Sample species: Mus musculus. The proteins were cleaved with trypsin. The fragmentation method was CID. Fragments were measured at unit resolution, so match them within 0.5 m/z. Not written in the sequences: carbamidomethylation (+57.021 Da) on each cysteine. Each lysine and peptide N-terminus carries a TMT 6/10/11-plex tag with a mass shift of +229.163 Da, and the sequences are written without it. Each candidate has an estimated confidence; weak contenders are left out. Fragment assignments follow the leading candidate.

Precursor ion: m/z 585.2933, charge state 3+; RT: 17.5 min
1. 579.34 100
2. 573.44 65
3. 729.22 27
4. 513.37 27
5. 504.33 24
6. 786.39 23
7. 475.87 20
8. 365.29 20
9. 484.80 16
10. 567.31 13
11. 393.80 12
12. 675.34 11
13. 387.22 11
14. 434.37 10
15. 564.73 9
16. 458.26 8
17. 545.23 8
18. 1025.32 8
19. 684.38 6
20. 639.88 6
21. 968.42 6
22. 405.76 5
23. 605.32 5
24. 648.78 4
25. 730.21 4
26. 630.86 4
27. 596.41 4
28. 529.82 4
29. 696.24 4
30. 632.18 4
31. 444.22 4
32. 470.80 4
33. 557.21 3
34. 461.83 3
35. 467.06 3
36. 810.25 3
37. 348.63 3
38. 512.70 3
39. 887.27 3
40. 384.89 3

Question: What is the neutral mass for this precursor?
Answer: (m/z − 1.00728) × 3 = 1752.858 Da.

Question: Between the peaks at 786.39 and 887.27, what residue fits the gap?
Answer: The peaks are 100.88 apart, matching threonine (T) with residue mass 101.05.

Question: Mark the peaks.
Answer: 348.63 is b4++ | 365.29 is y7++ | 387.22 is y3 | 393.80 is y8++ | 405.76 is b5++ | 434.37 is b6++ | 444.22 is y9++ | 458.26 is y4 | 475.87 is b7-H2O++ | 484.80 is b7++ | 504.33 is b8-H2O++ | 513.37 is b8++ | 529.82 is y11++ | 545.23 is y5 | 567.31 is b3 | 579.34 is prec-H2O+++ | 605.32 is b10++ | 632.18 is y6 | 648.78 is b11++ | 675.34 is b12-H2O++ | 684.38 is b12++ | 696.24 is b4 | 729.22 is y7 | 730.21 is y7 13C | 786.39 is y8 | 810.25 is b5 | 887.27 is y9 | 968.42 is b7 | 1025.32 is b8

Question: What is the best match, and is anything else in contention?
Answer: HTVENGTGPSSAPDR
Estimated confidence: very high, 99%

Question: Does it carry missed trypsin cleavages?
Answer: None present.